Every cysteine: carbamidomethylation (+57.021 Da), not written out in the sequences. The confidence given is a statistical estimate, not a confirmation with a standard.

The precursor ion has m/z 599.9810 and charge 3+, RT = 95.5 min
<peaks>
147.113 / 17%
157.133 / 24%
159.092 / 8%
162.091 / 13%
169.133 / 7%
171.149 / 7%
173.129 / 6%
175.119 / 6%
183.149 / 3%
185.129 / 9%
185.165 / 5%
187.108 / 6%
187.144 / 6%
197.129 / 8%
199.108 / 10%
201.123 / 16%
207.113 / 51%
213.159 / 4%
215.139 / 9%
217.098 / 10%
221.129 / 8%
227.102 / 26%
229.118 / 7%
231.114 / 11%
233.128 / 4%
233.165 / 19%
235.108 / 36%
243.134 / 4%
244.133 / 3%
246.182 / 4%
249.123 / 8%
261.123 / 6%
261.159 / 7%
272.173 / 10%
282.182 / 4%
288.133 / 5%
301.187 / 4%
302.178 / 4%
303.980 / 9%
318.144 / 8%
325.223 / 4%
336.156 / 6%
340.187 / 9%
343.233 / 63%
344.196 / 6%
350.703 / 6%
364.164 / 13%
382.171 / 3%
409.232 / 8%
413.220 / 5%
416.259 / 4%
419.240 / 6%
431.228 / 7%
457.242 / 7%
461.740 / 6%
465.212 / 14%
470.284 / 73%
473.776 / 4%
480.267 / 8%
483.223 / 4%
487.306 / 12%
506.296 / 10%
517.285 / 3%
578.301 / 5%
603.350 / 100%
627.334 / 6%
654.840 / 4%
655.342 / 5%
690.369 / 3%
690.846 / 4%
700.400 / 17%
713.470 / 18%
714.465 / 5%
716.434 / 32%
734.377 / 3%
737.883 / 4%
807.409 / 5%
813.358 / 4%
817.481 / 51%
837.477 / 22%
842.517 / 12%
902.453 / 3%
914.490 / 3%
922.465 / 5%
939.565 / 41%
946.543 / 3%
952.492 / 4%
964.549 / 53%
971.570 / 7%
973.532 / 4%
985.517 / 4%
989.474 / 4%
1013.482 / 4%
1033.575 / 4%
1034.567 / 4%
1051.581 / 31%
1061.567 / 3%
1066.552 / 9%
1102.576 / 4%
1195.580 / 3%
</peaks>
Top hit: AIFSALENDPLFAHPR
Certainty: 0.99
Elemental formula: C83H124N22O23
Calculated mass: 1796.9210 Da
Mass error: +0.1 ppm
Explained intensity: 19%
Bond coverage: 11 of 15
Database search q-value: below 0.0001
Protein: Acyl-coenzyme A oxidase (ACOX3, A0AAA9SE78)
Protein positions: 50-65
Precursor neutral mass: 1796.921 Da
Matched peaks: a2 (157.133) | y1 (175.119) | b2 (185.129) | y2 (272.173) | y3 (409.232) | y7²⁺ (419.240) | y4 (480.267) | b6 (603.350) | y5 (627.334) | y11²⁺ (654.840) | y11²⁺ 13C (655.342) | y14²⁺ (807.409) | y7 (837.477) | y8 (952.492) | y9 (1066.552) | y10 (1195.580)
Likely also present: FSFTLPYPVK/2 at m/z 599.83, with y1 (147.113) | b2 (235.108) | y2 (246.182) | y3 (343.233) | b4 (483.223) | y4 (506.296) | y6 (716.434) | y7 (817.481) | y8 (964.549) | y9 (1051.581)

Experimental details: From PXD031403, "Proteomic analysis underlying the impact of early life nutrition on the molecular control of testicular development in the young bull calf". Species: Bos taurus. Recorded for this sample: material: testes parenchyma. For digestion, trypsin was used. Spectra were recorded on Q Exactive using HCD fragmentation.